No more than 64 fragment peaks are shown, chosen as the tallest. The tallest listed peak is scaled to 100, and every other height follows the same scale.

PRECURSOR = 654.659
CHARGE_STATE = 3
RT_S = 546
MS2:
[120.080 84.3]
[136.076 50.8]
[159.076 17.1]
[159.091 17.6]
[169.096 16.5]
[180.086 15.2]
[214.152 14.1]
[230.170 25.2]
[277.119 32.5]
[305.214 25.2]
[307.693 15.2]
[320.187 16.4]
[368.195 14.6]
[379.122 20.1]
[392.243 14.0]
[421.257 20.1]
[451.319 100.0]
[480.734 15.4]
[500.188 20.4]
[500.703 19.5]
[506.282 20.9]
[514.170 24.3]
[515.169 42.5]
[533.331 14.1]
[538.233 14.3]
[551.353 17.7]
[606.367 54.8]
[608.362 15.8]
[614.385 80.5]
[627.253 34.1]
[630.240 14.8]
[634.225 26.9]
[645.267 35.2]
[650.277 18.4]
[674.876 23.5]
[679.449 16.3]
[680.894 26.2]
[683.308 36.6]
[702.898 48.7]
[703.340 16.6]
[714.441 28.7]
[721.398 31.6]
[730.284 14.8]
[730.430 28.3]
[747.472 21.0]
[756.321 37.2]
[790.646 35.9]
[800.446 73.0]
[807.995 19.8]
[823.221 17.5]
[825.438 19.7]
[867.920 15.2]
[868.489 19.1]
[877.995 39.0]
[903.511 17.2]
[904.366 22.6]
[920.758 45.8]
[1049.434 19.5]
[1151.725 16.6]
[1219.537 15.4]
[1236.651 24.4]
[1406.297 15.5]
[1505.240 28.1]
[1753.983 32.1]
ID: QNC(cam)ELFEQLGEYK(tmtpro)
Confidence in the match: secure, 99%
Modifications: carbamidomethylation on C3 and a TMTpro tag on K13 | Chemical formula: C80[13C]7H133N19[15N]2O28S | Monoisotopic mass: 1960.9525 Da | Intensity explained: 31% | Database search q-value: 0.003 | Protein: Albumin (ALB, P02768) | Residues: 414-426 | Taxon: Homo sapiens | Residues the ladder does not order: Q1-L5, F6-Q8
Ions assigned: 120.080 = Imm-F; 136.076 = Imm-Y; 305.214 = cleaved tag; 307.693 = y2^2; 451.319 = y1; 514.170 = b4-18; 614.385 = y2; 627.253 = b5-18; 645.267 = b5; 800.446 = y4; 1049.434 = b8; 1219.537 = b10

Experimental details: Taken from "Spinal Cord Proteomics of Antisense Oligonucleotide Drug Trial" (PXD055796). The sample comes from Homo sapiens. Sample details: run type: fraction series; material: spinal cord tissue; extract: high-pH reversed-phase peptide fraction; fraction: 55. The proteins were cleaved with trypsin. Run on Orbitrap Astral, fragmented with HCD.